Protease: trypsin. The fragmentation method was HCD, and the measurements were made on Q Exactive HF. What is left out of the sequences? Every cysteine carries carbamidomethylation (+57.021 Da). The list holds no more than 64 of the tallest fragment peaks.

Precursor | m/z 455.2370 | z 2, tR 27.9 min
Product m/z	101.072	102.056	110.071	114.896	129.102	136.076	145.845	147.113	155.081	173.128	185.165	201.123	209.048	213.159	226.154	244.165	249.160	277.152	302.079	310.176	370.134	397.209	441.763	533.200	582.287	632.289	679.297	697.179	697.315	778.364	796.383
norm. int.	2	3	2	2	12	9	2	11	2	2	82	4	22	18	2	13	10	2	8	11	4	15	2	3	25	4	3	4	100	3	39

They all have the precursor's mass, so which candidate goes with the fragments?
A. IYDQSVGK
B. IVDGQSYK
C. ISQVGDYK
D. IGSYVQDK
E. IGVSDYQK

Best fit: B
Totals of matched b and y ions: 3 for A, 7 for B, 4 for C, 2 for D and 2 for E.

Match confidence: firm
Peaks accounted for: y6 = 697.32 | a2 = 185.17 | y7 = 796.38 | y5 = 582.29 | b2 = 213.16 | y3 = 397.21 | y1-18 = 129.10 | y1 = 147.11 | y2 = 310.18 | imm. Y = 136.08 | imm. Q = 101.07